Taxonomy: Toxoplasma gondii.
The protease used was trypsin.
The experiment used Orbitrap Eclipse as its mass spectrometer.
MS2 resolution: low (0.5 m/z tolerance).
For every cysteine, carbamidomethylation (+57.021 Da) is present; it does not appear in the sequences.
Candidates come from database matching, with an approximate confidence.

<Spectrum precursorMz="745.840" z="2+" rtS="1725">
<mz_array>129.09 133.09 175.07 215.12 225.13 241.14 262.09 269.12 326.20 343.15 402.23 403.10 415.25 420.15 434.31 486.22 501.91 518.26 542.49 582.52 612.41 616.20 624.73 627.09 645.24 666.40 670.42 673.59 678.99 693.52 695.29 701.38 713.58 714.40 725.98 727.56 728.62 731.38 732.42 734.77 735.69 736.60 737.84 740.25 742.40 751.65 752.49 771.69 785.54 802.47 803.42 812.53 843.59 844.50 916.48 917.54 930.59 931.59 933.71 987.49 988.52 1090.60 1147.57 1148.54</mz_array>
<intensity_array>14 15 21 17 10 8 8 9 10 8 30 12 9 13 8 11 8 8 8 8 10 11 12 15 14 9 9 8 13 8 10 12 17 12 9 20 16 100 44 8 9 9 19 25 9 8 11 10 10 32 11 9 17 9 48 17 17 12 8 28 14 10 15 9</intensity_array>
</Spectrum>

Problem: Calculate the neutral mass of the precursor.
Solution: Take the m/z, subtract 1.00728, multiply what remains by 2, and you get 1489.665 Da.

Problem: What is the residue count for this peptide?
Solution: The peptide has 13 residues.

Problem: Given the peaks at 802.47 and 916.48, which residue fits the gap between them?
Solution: Observed 114.01, residue mass 114.04, matched to asparagine (N).

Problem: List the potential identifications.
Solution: ELTCANAPAECVR
How sure: very high

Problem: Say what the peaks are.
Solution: 175.07 -> y1 +R, 434.31 -> y3 +CV, 731.38 -> y6 +PAE, 802.47 -> y7 +A, 916.48 -> y8 +N, 987.49 -> y9 +A, 1147.57 -> y10 +C, 225.13 -> b2-18, 326.20 -> b3-18, 486.22 -> b4-18, 742.40 -> b7-18, 215.12 -> a2, 732.42 -> y6 M+1, 803.42 -> y7 M+1, 917.54 -> y8 M+1, 988.52 -> y9 M+1, 1148.54 -> y10 M+1

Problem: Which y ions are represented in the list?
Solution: y1, y3, y6, y7, y8, y9 and y10.

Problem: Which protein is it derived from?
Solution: MutS domain protein (MSH1, S8FZK4), residues 1957 to 1969.

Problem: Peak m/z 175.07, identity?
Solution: The signal at m/z 175.07 is annotated y1: the last residue (R), charge 1+.

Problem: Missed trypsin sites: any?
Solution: Zero.